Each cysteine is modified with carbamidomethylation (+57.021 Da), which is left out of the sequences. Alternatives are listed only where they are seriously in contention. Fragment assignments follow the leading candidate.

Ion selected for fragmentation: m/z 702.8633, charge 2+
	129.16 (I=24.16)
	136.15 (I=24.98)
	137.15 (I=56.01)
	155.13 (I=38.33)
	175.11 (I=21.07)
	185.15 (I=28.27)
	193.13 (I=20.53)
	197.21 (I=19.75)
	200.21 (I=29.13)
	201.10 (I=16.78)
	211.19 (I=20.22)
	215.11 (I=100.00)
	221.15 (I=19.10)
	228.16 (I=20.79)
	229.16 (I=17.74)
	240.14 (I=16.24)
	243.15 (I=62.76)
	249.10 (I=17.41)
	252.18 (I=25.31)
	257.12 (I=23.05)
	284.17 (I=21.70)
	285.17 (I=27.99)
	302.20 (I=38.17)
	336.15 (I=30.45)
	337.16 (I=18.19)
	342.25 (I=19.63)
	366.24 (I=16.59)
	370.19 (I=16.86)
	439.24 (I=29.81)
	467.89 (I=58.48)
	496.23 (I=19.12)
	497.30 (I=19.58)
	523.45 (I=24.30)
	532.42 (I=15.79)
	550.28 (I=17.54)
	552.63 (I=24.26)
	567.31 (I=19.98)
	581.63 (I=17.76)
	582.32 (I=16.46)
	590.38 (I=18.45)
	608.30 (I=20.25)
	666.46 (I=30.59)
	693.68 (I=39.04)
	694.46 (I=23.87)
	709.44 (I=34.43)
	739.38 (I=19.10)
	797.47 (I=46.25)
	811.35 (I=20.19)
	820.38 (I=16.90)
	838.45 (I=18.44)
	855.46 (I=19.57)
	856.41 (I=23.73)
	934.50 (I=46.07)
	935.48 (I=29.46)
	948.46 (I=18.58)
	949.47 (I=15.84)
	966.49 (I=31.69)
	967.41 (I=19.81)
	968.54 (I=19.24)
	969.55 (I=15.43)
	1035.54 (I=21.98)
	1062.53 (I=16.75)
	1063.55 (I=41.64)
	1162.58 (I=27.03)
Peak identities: y(1) at 155.13; y(2) at 302.20; y(3) at 439.24; y(4) at 567.31; y(5) at 666.46; y(6) at 797.47; y(7) at 934.50; y(7)(2+) at 467.89; y(8) at 1063.55; y(8)(2+) at 532.42; y(9) at 1162.58; b(2) at 243.15; b(3) at 342.25; b(5) at 608.30; b(6) at 739.38; b(7) at 838.45; b(8) at 966.49; y(1)-18 at 137.15; y(2)-18 at 284.17; y(2)-17 at 285.17; y(4)-17 at 550.28; b(5)-18 at 590.38; b(7)-18 at 820.38; b(8)-18 at 948.46; a(2) at 215.11; precursor-18(2+) at 693.68; y(7) 13C at 935.48; b(8) 13C at 967.41
Candidate peptides: {"EIVEHMVQHFK(+8)": "99%"}
PTMs: a heavy SILAC label on K11
Mass error: +0.7 ppm
Intensity explained: 55%
Backbone bonds with an ion: 9 of 10
Protein's organism: Homo sapiens
Measured neutral mass: 1403.712 Da

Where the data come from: The analysed material came from Homo sapiens. Tandem mass spectra were obtained on Orbitrap Fusion. Low-resolution MS/MS; allow 0.5 m/z on fragment masses.